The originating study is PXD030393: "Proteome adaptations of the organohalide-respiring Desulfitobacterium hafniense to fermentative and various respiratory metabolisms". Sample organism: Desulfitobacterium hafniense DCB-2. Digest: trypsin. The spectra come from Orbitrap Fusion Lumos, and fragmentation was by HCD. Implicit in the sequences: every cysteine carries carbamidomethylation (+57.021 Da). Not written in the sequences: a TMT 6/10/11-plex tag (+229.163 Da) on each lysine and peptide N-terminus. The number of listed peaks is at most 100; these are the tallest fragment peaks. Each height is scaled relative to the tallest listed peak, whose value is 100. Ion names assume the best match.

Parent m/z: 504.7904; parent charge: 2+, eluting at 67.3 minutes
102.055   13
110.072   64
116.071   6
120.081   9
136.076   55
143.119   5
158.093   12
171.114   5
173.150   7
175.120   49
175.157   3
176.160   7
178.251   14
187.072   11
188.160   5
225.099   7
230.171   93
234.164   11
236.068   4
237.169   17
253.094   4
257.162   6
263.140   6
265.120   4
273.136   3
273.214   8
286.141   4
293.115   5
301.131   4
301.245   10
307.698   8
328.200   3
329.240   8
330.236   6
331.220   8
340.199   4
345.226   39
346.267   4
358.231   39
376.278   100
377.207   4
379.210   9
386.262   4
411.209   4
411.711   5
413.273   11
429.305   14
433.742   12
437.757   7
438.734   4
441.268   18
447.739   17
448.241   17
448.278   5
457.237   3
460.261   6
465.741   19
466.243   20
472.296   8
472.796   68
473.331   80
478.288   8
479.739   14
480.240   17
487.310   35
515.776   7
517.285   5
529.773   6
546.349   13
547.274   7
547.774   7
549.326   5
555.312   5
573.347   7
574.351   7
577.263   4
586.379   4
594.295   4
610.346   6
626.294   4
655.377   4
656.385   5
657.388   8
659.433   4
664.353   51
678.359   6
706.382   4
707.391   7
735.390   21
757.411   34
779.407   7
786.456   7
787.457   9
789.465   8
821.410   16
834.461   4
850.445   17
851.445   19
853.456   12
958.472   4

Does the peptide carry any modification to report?
No.

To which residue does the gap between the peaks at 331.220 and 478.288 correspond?
A residue mass of 147.068, that of phenylalanine (F), matches the observed gap of 147.068.

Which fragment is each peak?
intact tag = 230.17 | b4 = 664.35 | y1 = 175.12 | y3 = 345.23 | b5 = 735.39 | y1-NH3 = 158.09 | imm. F = 120.08 | b1 = 331.22 | b2 = 478.29 | a5 = 707.39 | y6 = 678.36 | y2-NH3 = 257.16 | b3 = 549.33 | b6 = 834.46 | y3-NH3 = 328.20

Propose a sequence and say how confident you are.
1) TFADAVR [99%]

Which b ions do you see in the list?
b1, b2, b3, b4, b5 and b6.

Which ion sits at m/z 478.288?
At m/z 478.288 the ion is b2, which denotes the first 2 residues (TF), charge 1+.